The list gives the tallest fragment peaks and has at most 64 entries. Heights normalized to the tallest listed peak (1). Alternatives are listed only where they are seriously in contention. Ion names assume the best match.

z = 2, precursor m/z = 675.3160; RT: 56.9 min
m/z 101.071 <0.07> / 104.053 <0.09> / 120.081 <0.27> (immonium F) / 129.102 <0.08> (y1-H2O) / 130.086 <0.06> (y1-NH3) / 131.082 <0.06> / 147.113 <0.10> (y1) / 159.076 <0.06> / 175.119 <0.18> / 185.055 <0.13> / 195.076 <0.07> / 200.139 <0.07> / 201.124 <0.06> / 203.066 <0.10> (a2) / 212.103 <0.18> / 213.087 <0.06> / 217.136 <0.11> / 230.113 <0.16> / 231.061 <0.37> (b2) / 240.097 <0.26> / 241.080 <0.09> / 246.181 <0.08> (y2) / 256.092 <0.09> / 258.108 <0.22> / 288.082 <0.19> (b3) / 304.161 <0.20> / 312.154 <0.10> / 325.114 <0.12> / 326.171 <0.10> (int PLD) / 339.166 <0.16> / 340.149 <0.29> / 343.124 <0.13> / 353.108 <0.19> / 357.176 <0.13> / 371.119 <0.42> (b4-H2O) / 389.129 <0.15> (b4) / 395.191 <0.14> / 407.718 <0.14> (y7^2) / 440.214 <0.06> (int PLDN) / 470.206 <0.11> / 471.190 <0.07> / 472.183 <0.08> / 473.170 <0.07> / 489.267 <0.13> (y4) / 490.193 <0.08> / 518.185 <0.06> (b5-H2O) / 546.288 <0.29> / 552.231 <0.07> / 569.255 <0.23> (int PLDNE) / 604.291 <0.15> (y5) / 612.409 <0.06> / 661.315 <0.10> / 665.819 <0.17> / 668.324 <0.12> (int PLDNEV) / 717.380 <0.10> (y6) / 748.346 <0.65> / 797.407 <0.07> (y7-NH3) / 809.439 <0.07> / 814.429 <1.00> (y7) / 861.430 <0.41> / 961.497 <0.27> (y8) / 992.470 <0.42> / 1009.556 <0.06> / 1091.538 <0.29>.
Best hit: DDGTFPLDNEVK 0.99
PTMs: none | Chemical formula: C58H88N14O23 | Precursor mass error: +2.1 ppm | Bond coverage: 9 of 11 | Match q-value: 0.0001 | Source protein: DEP domain-containing mTOR-interacting protein (DEPTOR, Q8TB45) | Residues: 120-131 | Species: Homo sapiens | Precursor neutral mass: 1348.617 Da | Order taken from the database: N9-E10
Probably mixed in: QEVMISDLEER, charge 2, m/z 674.83; its peaks: y1 175.119, b2 258.108, y2 304.161, b3 357.176, y4 546.288, y5 661.315, y6 748.346, y7 861.430, y8 992.470, y9 1091.538

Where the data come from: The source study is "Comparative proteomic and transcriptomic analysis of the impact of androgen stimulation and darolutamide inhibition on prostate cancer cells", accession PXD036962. Species: Homo sapiens. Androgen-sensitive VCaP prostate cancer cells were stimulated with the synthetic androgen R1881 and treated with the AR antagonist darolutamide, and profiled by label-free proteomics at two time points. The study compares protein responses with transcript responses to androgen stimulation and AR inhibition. Experimental condition: strain: VCaP; material: prostate cancer cell line. Proteins were subjected to digestion with trypsin. MS2 spectra: HCD, acquired on Q Exactive Plus.